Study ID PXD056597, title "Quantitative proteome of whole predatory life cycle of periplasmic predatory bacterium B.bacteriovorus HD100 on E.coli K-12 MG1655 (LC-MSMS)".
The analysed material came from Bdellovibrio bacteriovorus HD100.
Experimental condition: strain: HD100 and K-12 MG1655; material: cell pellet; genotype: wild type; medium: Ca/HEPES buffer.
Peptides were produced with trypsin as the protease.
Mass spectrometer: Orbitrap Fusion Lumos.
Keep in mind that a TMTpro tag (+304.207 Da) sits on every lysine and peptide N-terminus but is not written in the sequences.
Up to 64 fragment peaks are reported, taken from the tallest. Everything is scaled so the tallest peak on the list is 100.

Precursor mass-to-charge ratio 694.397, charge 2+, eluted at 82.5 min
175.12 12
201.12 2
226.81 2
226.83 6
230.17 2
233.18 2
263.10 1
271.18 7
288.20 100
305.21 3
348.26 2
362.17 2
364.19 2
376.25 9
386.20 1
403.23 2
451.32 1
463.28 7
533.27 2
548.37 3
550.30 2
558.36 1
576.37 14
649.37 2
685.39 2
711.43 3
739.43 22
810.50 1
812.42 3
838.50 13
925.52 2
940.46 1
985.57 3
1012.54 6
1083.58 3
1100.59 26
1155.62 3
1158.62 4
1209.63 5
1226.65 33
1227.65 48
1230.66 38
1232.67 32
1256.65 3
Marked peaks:
  175.12 y1+
  201.12 SL internal
  263.10 FD internal
  271.18 y2-NH3+
  288.20 y2+
  305.21 cleaved tag
  348.26 a1+
  362.17 VFD internal
  364.19 SLY internal
  376.25 b1+
  386.20 y3-NH3+
  403.23 y3+
  463.28 b2+
  533.27 y4-NH3+
  548.37 a3+
  550.30 y4+
  558.36 b3-H2O+
  576.37 b3+
  649.37 y5+
  685.39 p-H2O++
  711.43 a4+
  739.43 b4+
  810.50 a5+
  812.42 y6+
  838.50 b5+
  925.52 y7+
  985.57 b6+
  1012.54 y8+
  1100.59 b7+
Best candidate: ASLYVFDLR
Certainty: very strong
Elemental formula: C59[13C]7H103N13[15N]2O17
Calculated mass: 1386.7832 Da
Bonds covered: 8 of 8
From protein: Protein-tyrosine phosphatase 2 (Bd1204, Q6MNP0)
Location: 93-101